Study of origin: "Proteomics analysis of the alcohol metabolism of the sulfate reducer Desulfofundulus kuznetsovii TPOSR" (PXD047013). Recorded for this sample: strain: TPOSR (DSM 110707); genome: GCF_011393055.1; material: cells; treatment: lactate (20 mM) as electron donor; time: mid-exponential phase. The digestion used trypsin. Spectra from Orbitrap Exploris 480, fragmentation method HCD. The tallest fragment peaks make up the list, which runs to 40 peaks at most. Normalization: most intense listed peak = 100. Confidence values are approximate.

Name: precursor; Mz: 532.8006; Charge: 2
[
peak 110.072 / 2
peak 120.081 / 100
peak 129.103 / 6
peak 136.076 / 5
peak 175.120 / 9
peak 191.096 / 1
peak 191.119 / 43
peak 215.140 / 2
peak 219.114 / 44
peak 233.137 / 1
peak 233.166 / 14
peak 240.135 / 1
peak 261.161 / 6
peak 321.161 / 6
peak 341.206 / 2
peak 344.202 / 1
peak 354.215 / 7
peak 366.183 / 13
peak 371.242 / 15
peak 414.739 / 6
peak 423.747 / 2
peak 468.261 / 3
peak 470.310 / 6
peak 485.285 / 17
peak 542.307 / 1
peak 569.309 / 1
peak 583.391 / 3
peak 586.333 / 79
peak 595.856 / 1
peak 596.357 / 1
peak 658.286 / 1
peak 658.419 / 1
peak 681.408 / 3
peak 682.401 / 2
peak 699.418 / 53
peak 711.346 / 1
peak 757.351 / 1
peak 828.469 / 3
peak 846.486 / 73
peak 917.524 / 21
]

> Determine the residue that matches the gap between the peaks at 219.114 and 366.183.
The two peaks differ by 147.069; this matches phenylalanine (F), residue mass 147.068.

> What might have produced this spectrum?
FAFLTNPVR, 0.99

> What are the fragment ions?
175.12	y1
371.24	y3
485.29	y4
586.33	y5
699.42	y6
846.49	y7
423.75	y7++
917.52	y8
219.11	b2
366.18	b3
354.22	y3-NH3
468.26	y4-NH3
569.31	y5-NH3
681.41	y6-H2O
341.21	y6-H2O++
828.47	y7-H2O
414.74	y7-H2O++
191.12	a2
215.14	internal LT
233.17	internal FL-CO
261.16	internal FL
120.08	imm F